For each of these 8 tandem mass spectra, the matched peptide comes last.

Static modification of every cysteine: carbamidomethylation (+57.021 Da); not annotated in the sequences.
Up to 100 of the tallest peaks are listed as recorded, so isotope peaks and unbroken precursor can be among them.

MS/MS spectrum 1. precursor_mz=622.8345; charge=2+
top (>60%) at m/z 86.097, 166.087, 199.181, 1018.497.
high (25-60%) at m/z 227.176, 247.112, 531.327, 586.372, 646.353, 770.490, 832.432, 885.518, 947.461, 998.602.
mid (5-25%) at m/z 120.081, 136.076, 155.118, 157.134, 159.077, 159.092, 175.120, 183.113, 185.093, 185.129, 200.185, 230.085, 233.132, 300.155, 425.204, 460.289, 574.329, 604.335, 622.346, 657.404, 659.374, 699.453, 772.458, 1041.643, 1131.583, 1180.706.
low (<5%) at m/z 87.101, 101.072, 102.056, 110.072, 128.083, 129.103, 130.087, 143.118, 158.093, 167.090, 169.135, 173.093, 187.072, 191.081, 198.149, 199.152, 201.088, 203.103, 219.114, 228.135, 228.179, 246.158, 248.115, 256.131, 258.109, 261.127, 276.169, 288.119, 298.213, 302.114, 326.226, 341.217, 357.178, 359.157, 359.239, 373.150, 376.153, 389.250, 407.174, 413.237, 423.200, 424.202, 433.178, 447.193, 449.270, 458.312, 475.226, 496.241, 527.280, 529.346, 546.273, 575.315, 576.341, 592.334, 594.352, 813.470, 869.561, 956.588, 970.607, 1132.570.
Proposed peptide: LLADWDAALTR - 99%
Matched peaks: 175.120 = y1; 276.169 = y2; 389.250 = y3; 460.289 = y4; 531.327 = y5; 646.353 = y6; 832.432 = y7; 947.461 = y8; 1018.497 = y9; 1131.583 = y10; 227.176 = b2; 298.213 = b3; 413.237 = b4; 158.093 = y1-17; 199.181 = a2; 157.134 = int(LA-28); 159.077 = int(AD-28); 185.129 = int(LA); 187.072 = int(AD); 258.109 = int(DAA); 300.155 = int(LAD); 302.114 = int(DW); 373.150 = int(ADW); 86.097 = imm(L/I); 159.092 = imm(W); 87.101 = imm(L/I) isotope; 200.185 = a2 isotope; 228.179 = b2 isotope

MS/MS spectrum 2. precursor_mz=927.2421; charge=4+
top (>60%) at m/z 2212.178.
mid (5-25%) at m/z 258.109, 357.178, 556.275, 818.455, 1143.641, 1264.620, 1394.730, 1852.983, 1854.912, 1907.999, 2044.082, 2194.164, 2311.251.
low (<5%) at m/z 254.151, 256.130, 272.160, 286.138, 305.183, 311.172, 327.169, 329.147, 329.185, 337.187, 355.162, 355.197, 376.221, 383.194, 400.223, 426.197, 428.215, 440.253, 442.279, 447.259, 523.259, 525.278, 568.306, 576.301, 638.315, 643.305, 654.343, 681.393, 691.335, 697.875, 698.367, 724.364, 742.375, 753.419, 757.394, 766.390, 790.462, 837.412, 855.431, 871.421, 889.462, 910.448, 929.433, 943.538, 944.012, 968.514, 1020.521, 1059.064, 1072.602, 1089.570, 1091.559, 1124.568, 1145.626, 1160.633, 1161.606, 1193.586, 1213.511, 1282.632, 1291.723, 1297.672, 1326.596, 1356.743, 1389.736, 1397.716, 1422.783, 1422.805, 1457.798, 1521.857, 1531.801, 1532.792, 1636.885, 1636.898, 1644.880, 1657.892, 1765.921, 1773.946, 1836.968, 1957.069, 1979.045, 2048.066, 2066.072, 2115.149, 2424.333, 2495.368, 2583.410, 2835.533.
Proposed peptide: ADAVAQSVEGPVSALVPASALQLHPHATVVVDEAAASK - 99%
Matched peaks: 305.183 = y3; 376.221 = y4; 447.259 = y5; 576.301 = y6; 691.335 = y7; 889.462 = y9; 1089.570 = y11; 1160.633 = y12; 1297.672 = y13; 1394.730 = y14; 697.875 = y14^2; 1531.801 = y15; 766.390 = y15^2; 1644.880 = y16; 1957.069 = y19; 2044.082 = y20; 2115.149 = y21; 2212.178 = y22; 2311.251 = y23; 2424.333 = y24; 2495.368 = y25; 1291.723 = y26^2; 2835.533 = y29; 258.109 = b3; 357.178 = b4; 428.215 = b5; 556.275 = b6; 643.305 = b7; 742.375 = b8; 871.421 = b9; 1124.568 = b12; 1282.632 = b14; 757.394 = y15-18^2; 2194.164 = y22-18; 724.364 = b8-18; 1193.586 = b13-18; 1264.620 = b14-18; 329.185 = a4; 400.223 = a5; 254.151 = int(GPV); 256.130 = int(PAS); 272.160 = int(SAL); 286.138 = int(DAV); 327.169 = int(PASA); 355.197 = int(PVSA); 383.194 = int(VEGP); 440.253 = int(PASAL); 1532.792 = y15 isotope

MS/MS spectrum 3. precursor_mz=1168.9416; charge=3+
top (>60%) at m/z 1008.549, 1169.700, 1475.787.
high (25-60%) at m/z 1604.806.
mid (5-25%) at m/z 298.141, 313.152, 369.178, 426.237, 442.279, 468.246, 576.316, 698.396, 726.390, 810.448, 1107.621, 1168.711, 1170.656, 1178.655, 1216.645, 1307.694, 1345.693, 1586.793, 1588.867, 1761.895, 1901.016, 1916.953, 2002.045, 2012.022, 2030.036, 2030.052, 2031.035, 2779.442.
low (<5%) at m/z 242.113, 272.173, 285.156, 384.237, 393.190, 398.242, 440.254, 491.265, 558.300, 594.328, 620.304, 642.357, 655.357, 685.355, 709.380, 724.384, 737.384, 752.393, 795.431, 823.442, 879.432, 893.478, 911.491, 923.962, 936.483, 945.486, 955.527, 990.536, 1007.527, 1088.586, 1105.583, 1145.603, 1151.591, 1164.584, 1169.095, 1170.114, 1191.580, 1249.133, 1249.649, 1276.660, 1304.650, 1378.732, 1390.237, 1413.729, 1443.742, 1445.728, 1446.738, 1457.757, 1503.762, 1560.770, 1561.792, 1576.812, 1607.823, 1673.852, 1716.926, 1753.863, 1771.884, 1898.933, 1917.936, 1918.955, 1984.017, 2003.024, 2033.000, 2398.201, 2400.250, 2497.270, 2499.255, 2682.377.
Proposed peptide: LNRPSSAPPPAGAETGTPSGALPAEAVPTPAAEGIPR - 99%
Matched peaks: 272.173 = y2; 442.279 = y4; 642.357 = y6; 810.448 = y8; 911.491 = y9; 1008.549 = y10; 1107.621 = y11; 1178.655 = y12; 1307.694 = y13; 1378.732 = y14; 1475.787 = y15; 1588.867 = y16; 1716.926 = y18; 1901.016 = y20; 2002.045 = y21; 2682.377 = y29; 2779.442 = y30; 384.237 = b3; 655.357 = b6; 726.390 = b7; 823.442 = b8; 1088.586 = b11; 1145.603 = b12; 1216.645 = b13; 1345.693 = b14; 1446.738 = b15; 1503.762 = b16; 1604.806 = b17; 1916.953 = b21; 2030.036 = b22; 2398.201 = b26; 2497.270 = b27; 1249.133 = b27^2; 1560.770 = b34^2; 893.478 = y9-18; 990.536 = y10-18; 1586.793 = b17-18; 1771.884 = b19-17; 1898.933 = b21-18; 2012.022 = b22-18; 698.396 = a7; 1576.812 = a17; 242.113 = int(PSG); 298.141 = int(PAE); 313.152 = int(PSGA); 369.178 = int(PAEA); 426.237 = int(PSGAL); 468.246 = int(PAEAV); 491.265 = int(PPPAGA); 2031.035 = b22 isotope

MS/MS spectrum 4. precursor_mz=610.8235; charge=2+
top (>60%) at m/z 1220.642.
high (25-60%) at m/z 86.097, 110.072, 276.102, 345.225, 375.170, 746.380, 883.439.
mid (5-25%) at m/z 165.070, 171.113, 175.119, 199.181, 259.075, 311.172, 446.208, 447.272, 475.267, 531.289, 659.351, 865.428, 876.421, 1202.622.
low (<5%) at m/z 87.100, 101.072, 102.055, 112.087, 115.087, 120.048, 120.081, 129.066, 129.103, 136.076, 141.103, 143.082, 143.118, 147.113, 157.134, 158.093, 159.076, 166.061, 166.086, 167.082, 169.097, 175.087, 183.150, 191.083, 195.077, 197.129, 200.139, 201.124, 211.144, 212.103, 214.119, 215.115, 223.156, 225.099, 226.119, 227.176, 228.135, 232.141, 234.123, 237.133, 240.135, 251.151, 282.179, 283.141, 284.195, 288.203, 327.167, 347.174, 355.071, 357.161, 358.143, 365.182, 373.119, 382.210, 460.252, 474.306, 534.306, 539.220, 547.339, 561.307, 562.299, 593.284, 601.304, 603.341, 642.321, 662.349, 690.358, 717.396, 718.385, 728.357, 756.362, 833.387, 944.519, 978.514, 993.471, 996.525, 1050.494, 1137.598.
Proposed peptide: (pyro)-QIIHSQADIGR - 99%
Matched peaks: 175.119 = y1; 232.141 = y2; 345.225 = y3; 460.252 = y4; 531.289 = y5; 659.351 = y6; 746.380 = y7; 883.439 = y8; 996.525 = y9; 475.267 = b4; 562.299 = b5; 690.358 = b6; 876.421 = b8; 158.093 = y1-17; 215.115 = y2-17; 642.321 = y6-17; 365.182 = y7-17^2; 865.428 = y8-18; 978.514 = y9-18; 197.129 = a2; 447.272 = a4; 534.306 = a5; 1220.642 = p; 143.118 = int(IG-28); 171.113 = int(IG); 199.181 = int(II-28); 223.156 = int(IH-28); 225.099 = int(HS); 227.176 = int(II); 251.151 = int(IH); 86.097 = imm(L/I); 101.072 = imm(Q); 110.072 = imm(H); 112.087 = imm(R-17); 87.100 = imm(L/I) isotope

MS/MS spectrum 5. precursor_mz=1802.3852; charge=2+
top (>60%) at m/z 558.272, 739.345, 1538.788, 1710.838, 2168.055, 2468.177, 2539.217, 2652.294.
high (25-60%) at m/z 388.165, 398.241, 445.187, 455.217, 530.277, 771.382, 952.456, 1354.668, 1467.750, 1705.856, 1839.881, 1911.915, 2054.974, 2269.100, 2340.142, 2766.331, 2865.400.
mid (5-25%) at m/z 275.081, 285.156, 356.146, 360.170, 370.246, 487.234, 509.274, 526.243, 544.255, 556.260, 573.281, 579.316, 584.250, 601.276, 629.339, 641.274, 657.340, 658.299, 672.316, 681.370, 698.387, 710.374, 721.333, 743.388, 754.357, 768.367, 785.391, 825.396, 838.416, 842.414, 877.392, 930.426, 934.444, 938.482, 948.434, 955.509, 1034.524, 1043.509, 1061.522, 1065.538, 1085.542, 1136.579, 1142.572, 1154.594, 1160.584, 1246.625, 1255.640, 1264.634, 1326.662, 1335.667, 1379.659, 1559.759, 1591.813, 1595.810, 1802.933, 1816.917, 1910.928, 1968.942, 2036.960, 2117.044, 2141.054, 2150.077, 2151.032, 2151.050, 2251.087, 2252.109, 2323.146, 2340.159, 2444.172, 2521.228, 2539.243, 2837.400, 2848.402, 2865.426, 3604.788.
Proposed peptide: YSTPEEVAALVGHLAGDEAGSITAQALNVCGGLGIY - 99%
Matched peaks: 579.316 = y6; 739.345 = y7; 838.416 = y8; 952.456 = y9; 1065.538 = y10; 1136.579 = y11; 1264.634 = y12; 1335.667 = y13; 2444.172 = y25; 877.392 = b8; 948.434 = b9; 1061.522 = b10; 1160.584 = b11; 1354.668 = b13; 1467.750 = b14; 1538.788 = b15; 1595.810 = b16; 1710.838 = b17; 1839.881 = b18; 1910.928 = b19; 2054.974 = b21; 2168.055 = b22; 2269.100 = b23; 2340.142 = b24; 2468.177 = b25; 2539.243 = b26; 2652.294 = b27; 1326.662 = b27^2; 2865.426 = b29; 930.426 = b9-18; 1043.509 = b10-18; 1142.572 = b11-18; 2036.960 = b21-18; 2251.087 = b23-18; 2521.228 = b26-18; 2848.402 = b29-17; 275.081 = int(CGG); 285.156 = int(GGLG); 356.146 = int(PEE); 388.165 = int(CGGL); 398.241 = int(ALNV); 455.217 = int(PEEV); 487.234 = int(LNVC); 2252.109 = b23-18 isotope

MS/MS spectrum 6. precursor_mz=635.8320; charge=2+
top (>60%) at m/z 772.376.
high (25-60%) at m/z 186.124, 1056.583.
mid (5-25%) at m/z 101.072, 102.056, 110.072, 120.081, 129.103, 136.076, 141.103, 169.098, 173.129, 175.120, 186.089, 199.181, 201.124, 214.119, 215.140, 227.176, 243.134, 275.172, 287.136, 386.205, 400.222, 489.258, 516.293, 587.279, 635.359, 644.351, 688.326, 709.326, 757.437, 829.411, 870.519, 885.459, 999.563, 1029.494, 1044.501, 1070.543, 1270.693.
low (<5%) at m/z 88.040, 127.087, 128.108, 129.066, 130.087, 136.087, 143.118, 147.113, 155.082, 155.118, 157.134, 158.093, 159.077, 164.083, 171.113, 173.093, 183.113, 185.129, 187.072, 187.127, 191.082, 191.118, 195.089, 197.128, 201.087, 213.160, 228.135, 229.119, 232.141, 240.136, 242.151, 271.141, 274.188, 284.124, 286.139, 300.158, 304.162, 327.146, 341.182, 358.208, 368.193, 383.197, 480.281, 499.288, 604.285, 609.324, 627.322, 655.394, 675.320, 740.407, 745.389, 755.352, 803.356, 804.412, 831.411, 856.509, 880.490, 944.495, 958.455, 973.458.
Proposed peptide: VTGQIPADWAGR - 99%
Matched peaks: 175.120 = y1; 232.141 = y2; 489.258 = y4; 604.285 = y5; 675.320 = y6; 772.376 = y7; 885.459 = y8; 1070.543 = y10; 201.124 = b2; 386.205 = b4; 499.288 = b5; 158.093 = y1-17; 755.352 = y7-17; 183.113 = b2-18; 240.136 = b3-18; 368.193 = b4-18; 173.129 = a2; 358.208 = a4; 627.322 = p-17^2; 284.124 = int(PAD); 287.136 = int(TGQ); 400.222 = int(TGQI); 88.040 = imm(D); 101.072 = imm(Q)

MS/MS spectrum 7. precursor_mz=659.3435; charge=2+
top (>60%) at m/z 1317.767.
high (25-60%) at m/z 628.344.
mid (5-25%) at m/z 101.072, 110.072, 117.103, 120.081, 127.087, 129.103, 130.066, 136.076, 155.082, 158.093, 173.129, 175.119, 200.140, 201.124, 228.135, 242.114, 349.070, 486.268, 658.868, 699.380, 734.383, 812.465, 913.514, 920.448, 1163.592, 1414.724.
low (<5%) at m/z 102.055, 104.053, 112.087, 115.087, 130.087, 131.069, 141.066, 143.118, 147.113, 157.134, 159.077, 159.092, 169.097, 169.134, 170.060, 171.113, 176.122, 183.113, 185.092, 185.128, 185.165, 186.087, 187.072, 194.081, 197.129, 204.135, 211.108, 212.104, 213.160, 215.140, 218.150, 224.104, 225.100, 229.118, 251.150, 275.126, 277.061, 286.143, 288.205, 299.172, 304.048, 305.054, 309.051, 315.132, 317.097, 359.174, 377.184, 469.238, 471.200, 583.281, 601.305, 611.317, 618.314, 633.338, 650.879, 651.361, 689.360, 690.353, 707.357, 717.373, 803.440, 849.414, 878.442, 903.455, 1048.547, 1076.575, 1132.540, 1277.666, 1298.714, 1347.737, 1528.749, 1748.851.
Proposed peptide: GPSYTLAPGGLER - 99%
Matched peaks: 175.119 = y1; 628.344 = y6; 699.380 = y7; 812.465 = y8; 913.514 = y9; 1076.575 = y10; 155.082 = b2; 242.114 = b3; 690.353 = b7; 158.093 = y1-17; 611.317 = y6-17; 224.104 = b3-18; 601.305 = b6-18; 127.087 = a2; 212.104 = int(PGG); 228.135 = int(GGL); 102.055 = imm(E); 112.087 = imm(R-17); 136.076 = imm(Y); 176.122 = y1 isotope

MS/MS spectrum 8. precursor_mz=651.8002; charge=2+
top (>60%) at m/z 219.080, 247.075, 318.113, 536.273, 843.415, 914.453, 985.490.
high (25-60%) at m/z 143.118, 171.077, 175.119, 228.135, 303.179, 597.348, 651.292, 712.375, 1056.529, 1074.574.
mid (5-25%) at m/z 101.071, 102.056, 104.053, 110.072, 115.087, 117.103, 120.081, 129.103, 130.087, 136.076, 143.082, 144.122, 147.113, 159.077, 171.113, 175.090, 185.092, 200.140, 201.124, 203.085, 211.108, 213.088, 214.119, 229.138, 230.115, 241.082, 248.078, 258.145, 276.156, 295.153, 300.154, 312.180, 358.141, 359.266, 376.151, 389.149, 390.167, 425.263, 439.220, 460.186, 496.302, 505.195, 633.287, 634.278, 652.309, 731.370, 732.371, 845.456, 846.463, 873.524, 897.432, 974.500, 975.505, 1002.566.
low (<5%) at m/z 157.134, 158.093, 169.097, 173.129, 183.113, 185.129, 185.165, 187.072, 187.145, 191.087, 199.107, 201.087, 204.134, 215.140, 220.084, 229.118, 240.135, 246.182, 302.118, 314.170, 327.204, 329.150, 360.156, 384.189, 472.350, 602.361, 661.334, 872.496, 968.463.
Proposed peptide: DMAAAMDTALHR - 99%
Matched peaks: 175.119 = y1; 312.180 = y2; 425.263 = y3; 496.302 = y4; 597.348 = y5; 712.375 = y6; 843.415 = y7; 914.453 = y8; 985.490 = y9; 1056.529 = y10; 247.075 = b2; 318.113 = b3; 389.149 = b4; 460.186 = b5; 158.093 = y1-17; 295.153 = y2-17; 897.432 = y8-17; 968.463 = y9-17; 219.080 = a2; 115.087 = int(AA-28); 143.082 = int(AA); 157.134 = int(AL-28); 175.090 = int(MA-28); 185.129 = int(AL); 203.085 = int(MA); 214.119 = int(AAA); 104.053 = imm(M); 110.072 = imm(H); 220.084 = a2 isotope; 248.078 = b2 isotope

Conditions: Biological source: Streptomyces rimosus subsp. rimosus. Enzyme: trypsin. Data acquired on Q Exactive HF. The software merged each recognised isotope cluster into one peak at charge 1.